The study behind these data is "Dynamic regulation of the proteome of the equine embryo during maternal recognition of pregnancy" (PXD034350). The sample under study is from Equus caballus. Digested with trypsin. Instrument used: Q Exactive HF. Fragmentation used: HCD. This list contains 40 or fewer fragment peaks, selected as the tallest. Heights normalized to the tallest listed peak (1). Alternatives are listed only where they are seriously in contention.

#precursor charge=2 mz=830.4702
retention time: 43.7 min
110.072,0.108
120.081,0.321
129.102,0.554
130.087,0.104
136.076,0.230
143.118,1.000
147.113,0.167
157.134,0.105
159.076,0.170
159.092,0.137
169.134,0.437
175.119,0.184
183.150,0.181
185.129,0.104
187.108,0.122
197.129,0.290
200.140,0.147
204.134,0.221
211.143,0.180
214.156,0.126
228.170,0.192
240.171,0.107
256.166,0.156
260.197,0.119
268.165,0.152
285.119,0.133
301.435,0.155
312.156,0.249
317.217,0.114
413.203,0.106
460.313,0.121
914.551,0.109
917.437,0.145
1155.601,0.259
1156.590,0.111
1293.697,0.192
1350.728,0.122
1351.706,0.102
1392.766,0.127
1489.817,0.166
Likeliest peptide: (cam)-IPVDTYNNILTVLK
Estimated confidence: good
Could also be: n/a
Modified residues: carbamidomethylation on the N-terminus
Calculated mass: 1658.9243 Da
Precursor error: +0.9 ppm
Matched intensity: 45%
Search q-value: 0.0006
Precursor neutral mass: 1658.926 Da
Order not shown by the fragments: D4-Y6, N7-L10, T11-V12
Labelled peaks: 129.102 [y(1)-H2O], 130.087 [y(1)-NH3], 136.076 [immonium Y], 143.118 [a(1)], 147.113 [y(1)], 240.171 [a(2)], 260.197 [y(2)], 268.165 [b(2)], 312.156 [internal PVD], 413.203 [internal PVDT], 460.313 [y(4)], 914.551 [y(8)], 1293.697 [y(11)], 1392.766 [y(12)], 1489.817 [y(13)]